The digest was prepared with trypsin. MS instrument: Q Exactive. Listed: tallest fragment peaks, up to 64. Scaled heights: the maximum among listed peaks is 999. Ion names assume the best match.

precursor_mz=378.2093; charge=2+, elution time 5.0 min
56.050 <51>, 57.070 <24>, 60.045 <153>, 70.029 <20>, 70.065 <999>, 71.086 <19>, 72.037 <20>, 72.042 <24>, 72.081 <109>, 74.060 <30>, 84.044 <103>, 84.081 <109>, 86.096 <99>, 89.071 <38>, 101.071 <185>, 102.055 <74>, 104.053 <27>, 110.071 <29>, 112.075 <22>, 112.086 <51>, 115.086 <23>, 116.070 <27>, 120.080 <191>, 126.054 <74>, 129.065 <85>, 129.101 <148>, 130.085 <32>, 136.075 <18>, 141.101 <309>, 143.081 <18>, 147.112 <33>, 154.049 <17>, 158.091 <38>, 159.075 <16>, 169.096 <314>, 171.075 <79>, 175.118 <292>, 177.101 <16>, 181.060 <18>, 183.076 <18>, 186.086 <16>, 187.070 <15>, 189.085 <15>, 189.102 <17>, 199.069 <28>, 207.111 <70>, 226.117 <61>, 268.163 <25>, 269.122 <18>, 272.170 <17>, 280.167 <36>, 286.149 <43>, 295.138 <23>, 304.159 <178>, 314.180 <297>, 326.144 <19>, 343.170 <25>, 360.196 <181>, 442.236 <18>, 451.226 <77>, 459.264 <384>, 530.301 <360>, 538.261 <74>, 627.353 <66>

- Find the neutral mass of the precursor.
  Mass (neutral) 754.404 Da, computed as (m/z − 1.00728) × 2.

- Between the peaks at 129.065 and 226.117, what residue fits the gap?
  Difference 97.052, in line with proline (P) (residue mass 97.053).

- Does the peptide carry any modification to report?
  None to report.

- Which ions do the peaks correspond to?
  175.12 [y(1) +R]; 360.20 [y(3) +GQ]; 459.26 [y(4) +V]; 530.30 [y(5) +A]; 627.35 [y(6) +P]; 314.18 [y(6)^2]; 129.07 [b(2) +GA]; 226.12 [b(3) +P]; 158.09 [y(1)-NH3]; 286.15 [y(2)-NH3]; 343.17 [y(3)-NH3]; 442.24 [y(4)-NH3]; 101.07 [a(2)]; 141.10 [internal AP-CO]; 169.10 [internal AP]; 186.09 [internal GQ]; 268.16 [internal PAV]; 70.07 [imm. P]; 72.08 [imm. V]; 84.04 [imm. Q-NH3]; 112.09 [imm. R-NH3]

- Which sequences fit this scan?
  GAPAVGQR [almost certain]

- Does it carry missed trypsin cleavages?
  The peptide contains none.